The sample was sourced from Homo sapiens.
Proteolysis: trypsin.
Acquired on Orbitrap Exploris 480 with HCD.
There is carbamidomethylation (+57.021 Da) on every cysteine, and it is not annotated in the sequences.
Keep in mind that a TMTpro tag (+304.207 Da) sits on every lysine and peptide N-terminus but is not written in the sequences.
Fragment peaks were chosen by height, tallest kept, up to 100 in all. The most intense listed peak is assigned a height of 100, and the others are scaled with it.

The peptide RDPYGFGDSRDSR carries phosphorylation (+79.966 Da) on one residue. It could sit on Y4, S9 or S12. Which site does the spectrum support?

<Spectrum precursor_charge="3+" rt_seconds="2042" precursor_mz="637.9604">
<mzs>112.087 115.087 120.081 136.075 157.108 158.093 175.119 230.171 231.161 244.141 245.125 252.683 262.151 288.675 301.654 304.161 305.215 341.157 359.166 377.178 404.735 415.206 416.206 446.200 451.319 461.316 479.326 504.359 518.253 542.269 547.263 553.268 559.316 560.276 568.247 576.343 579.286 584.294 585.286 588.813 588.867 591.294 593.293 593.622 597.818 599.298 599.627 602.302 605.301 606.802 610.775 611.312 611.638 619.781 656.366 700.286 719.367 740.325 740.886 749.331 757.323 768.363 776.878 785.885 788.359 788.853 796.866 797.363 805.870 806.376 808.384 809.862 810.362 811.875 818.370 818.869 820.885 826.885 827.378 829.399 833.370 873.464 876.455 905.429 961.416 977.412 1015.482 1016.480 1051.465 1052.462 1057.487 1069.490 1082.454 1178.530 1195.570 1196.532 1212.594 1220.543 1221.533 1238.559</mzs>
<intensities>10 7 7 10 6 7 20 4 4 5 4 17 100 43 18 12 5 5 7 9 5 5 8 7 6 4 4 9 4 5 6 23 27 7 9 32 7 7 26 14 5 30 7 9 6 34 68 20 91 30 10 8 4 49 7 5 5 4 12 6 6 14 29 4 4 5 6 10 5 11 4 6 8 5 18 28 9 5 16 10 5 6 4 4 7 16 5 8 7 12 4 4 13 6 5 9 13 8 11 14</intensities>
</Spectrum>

A fit to y2 at 262.151 and y3 at 377.178 is obtained with S9 and not with S12. With the modification on S9 there is a fit to b8++ at 606.802 and b8 at 1212.594; with it on Y4 there is not. Site = S9; peptide = RDPYGFGDS[+79.9663]RDSR.

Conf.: 99%
Explained peaks:
| m/z | ion |
|---|---|
| 112.087 | imm(R-NH3) |
| 120.081 | imm(F) |
| 136.075 | imm(Y) |
| 157.108 | y1-H2O |
| 158.093 | y1-NH3 |
| 175.119 | y1 |
| 231.161 | b1++ |
| 244.141 | y2-H2O |
| 245.125 | y2-NH3 |
| 262.151 | y2 |
| 288.675 | b2++ |
| 301.654 | y5-H3PO4++ |
| 305.215 | tag ion |
| 359.166 | y3-H2O |
| 377.178 | y3 |
| 461.316 | b1 |
| 559.316 | b2-NH3 |
| 576.343 | b2 |
| 602.302 | y5-H3PO4 |
| 605.301 | parent-H3PO4+++ |
| 606.802 | b8++ |
| 619.781 | y11-H3PO4++ |
| 656.366 | b3-NH3 |
| 719.367 | b10-H3PO4++ |
| 776.878 | b11-H3PO4++ |
| 876.455 | b5-NH3 |
| 1195.570 | b8-NH3 |
| 1212.594 | b8 |
| 1238.559 | y11-H3PO4 |